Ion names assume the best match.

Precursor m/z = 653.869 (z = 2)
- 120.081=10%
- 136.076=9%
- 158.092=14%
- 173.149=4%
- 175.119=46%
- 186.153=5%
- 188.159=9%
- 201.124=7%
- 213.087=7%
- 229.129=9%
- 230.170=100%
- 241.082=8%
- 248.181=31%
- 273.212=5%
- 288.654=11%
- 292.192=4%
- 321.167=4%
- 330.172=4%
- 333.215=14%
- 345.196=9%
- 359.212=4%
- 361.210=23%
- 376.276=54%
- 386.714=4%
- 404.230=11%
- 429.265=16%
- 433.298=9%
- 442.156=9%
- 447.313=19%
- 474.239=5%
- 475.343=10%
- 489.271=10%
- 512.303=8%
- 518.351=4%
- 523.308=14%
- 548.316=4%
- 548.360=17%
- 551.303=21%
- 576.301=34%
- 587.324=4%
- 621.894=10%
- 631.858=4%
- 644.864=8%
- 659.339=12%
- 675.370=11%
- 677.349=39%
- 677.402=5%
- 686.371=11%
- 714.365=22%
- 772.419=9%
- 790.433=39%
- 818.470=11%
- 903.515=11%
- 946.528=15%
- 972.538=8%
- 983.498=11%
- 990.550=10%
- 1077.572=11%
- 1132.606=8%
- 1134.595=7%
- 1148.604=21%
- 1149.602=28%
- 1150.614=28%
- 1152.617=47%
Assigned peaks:
175.119	y1
404.230	y4
818.470	y8
946.528	y9
361.210	b1
489.271	b2
576.301	b3
677.349	b4
790.433	b5
903.515	b6
990.550	b7
158.092	y1-NH3
229.129	y2-NH3
659.339	b4-H2O
772.419	b5-H2O
972.538	b7-H2O
333.215	a1
644.864	prec-H2O 2+
230.170	tag ion
Proposed peptide: [+229.1629]-MQSTLISAAR (99%)
Elemental formula: C52[13C]4H100N15[15N]O17S | Share of listed intensity explained: 43% | Bond coverage: 8 of 9 | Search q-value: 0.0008 | Measured neutral mass: 1305.723 Da | Order taken from the database: none

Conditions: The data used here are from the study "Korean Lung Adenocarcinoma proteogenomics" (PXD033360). Sample from Homo sapiens. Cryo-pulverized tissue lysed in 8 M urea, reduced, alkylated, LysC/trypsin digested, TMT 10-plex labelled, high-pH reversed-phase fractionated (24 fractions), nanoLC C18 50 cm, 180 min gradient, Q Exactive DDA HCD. Sample conditions: material: lung tissue; clinical group: never-smoker lung adenocarcinoma without EGFR or ALK alteration; extract: tryptic peptides, high-pH reversed-phase fraction, global proteome; fraction: 7. Proteolytic enzyme: trypsin. Setup: Q Exactive, HCD.